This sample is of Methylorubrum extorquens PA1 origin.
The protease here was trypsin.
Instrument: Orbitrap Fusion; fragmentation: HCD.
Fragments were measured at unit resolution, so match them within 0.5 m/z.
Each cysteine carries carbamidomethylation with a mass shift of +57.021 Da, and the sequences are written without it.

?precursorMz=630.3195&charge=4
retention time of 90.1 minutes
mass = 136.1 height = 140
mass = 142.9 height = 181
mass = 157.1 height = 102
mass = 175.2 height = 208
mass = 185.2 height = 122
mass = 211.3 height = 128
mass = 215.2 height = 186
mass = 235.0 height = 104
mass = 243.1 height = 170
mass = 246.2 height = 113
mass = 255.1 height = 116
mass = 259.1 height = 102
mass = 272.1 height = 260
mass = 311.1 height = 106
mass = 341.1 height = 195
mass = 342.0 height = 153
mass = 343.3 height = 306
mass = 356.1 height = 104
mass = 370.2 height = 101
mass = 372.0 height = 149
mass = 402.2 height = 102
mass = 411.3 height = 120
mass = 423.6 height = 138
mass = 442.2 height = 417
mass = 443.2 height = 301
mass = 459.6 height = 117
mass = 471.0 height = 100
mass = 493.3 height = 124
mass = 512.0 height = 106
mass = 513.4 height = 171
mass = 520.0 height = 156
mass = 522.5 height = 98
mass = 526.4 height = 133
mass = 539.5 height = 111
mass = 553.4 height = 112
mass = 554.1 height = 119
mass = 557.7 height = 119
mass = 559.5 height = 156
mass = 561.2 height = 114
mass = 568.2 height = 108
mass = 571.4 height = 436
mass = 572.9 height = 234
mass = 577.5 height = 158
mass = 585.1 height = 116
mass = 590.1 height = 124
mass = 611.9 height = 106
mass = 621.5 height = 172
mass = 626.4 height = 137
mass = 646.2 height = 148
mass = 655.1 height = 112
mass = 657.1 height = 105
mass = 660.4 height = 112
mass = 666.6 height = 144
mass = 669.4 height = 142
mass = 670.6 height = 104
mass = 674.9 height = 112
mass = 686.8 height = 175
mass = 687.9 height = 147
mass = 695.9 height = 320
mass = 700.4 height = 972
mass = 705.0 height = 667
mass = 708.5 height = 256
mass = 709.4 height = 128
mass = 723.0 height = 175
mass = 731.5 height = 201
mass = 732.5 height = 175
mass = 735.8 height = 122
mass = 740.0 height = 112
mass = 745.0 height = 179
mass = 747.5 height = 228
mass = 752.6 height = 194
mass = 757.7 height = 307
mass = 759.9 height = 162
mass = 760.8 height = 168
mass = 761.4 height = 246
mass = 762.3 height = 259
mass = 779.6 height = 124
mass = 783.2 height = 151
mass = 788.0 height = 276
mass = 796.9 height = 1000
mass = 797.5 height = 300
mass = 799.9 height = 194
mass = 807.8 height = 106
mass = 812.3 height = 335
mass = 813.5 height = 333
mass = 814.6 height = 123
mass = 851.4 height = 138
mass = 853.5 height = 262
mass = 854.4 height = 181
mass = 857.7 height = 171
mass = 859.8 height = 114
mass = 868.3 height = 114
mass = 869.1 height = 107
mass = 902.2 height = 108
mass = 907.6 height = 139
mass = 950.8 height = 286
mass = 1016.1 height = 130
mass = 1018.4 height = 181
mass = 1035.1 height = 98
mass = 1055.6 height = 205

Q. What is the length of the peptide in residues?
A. Its length is 23 residues.

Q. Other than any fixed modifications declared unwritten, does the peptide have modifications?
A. No modification to report.

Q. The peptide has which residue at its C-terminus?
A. Arginine, i.e. R.

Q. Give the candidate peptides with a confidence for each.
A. ETPHPSHYSVSDALALIEEVAPR
ID confidence: 99%

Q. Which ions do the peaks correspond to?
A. {"136.1": "imm. Y", "175.2": "y1", "343.3": "y3", "442.2": "y4", "571.4": "y5", "611.9": "b11++", "669.4": "b12++", "695.9": "b13-H2O++", "700.4": "y6", "705.0": "b13++", "761.4": "b14++", "796.9": "b15++", "813.5": "y7", "814.6": "y7 M+1", "853.5": "b16++"}

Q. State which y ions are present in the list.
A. y1, y3, y4, y5, y6 and y7.